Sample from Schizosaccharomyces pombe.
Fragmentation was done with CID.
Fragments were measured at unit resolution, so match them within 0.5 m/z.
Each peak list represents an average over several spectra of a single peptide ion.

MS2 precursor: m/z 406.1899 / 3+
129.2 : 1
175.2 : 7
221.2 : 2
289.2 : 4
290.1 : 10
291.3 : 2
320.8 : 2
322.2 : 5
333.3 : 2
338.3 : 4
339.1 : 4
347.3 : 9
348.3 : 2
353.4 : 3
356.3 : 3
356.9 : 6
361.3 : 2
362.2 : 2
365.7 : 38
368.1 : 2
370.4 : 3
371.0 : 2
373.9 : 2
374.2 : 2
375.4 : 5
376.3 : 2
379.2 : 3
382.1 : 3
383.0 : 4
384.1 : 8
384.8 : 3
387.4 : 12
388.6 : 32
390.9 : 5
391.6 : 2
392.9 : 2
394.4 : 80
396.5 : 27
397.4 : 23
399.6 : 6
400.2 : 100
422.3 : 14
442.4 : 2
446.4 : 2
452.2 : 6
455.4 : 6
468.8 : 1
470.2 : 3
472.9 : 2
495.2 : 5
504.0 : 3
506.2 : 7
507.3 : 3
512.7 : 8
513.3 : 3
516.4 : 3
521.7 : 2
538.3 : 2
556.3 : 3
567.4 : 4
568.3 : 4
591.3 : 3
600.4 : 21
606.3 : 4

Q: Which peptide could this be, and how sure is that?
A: QGSTLSHSEDR, near certain, 99%

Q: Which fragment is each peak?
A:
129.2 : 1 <?>
175.2 : 7 <y1>
221.2 : 2 <?>
289.2 : 4 <?>
290.1 : 10 <y2>
291.3 : 2 <?>
320.8 : 2 <?>
322.2 : 5 <?>
333.3 : 2 <?>
338.3 : 4 <?>
339.1 : 4 <?>
347.3 : 9 <b7-H2O++>
348.3 : 2 <?>
353.4 : 3 <?>
356.3 : 3 <?>
356.9 : 6 <?>
361.3 : 2 <?>
362.2 : 2 <?>
365.7 : 38 <y6++>
368.1 : 2 <?>
370.4 : 3 <?>
371.0 : 2 <?>
373.9 : 2 <?>
374.2 : 2 <?>
375.4 : 5 <?>
376.3 : 2 <?>
379.2 : 3 <?>
382.1 : 3 <?>
383.0 : 4 <?>
384.1 : 8 <?>
384.8 : 3 <?>
387.4 : 12 <?>
388.6 : 32 <?>
390.9 : 5 <?>
391.6 : 2 <?>
392.9 : 2 <?>
394.4 : 80 <?>
396.5 : 27 <?>
397.4 : 23 <?>
399.6 : 6 <?>
400.2 : 100 <?>
422.3 : 14 <y7++>
442.4 : 2 <?>
446.4 : 2 <?>
452.2 : 6 <?>
455.4 : 6 <?>
468.8 : 1 <?>
470.2 : 3 <?>
472.9 : 2 <?>
495.2 : 5 <?>
504.0 : 3 <?>
506.2 : 7 <y4>
507.3 : 3 <y4 isotope>
512.7 : 8 <b10-H2O++>
513.3 : 3 <?>
516.4 : 3 <?>
521.7 : 2 <?>
538.3 : 2 <?>
556.3 : 3 <?>
567.4 : 4 <?>
568.3 : 4 <?>
591.3 : 3 <?>
600.4 : 21 <?>
606.3 : 4 <?>

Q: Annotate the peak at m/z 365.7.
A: That's y6++ at m/z 365.7, in other words the last 6 residues (SHSEDR), charge 2+.

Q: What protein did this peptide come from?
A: Vacuolar transporter chaperone complex subunit 2 (vtc2, O13718), residues 298 to 308.